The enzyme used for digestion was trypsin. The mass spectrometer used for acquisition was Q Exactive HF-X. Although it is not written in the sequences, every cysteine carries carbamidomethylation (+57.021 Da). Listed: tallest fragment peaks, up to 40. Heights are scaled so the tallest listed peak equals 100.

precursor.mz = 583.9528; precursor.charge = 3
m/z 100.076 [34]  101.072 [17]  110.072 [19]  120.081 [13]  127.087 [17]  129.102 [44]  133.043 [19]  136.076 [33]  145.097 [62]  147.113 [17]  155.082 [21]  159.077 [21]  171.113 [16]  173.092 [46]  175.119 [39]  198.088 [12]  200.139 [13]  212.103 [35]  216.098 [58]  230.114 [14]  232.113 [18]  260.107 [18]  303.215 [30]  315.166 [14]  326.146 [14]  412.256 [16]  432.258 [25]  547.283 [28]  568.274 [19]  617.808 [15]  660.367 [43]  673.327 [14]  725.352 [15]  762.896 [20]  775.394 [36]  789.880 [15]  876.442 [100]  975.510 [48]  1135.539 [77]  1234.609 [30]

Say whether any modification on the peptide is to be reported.
No, there is none to report.

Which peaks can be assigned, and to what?
175.119 y1+ | 303.215 y2+ | 432.258 y3+ | 547.283 y4+ | 660.367 y5+ | 775.394 y6+ | 876.442 y7+ | 975.510 y8+ | 1135.539 y9+ | 568.274 y9++ | 1234.609 y10+ | 617.808 y10++ | 725.352 y12++ | 173.092 b2+ | 230.114 b3+ | 673.327 y11-NH3++ | 155.082 b2-H2O+ | 212.103 b3-H2O+ | 145.097 a2+ | 159.077 TG internal | 198.088 SQ-H2O internal | 216.098 SQ internal | 232.113 VC-CO internal | 260.107 VC internal | 315.166 SQV internal | 101.072 imm(Q) | 133.043 imm(C(cam))

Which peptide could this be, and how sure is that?
ATGASQVCVTDIDEKR (almost certain)

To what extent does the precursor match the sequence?
m/z calculated: 583.9527. Resulting error: +0.1 ppm.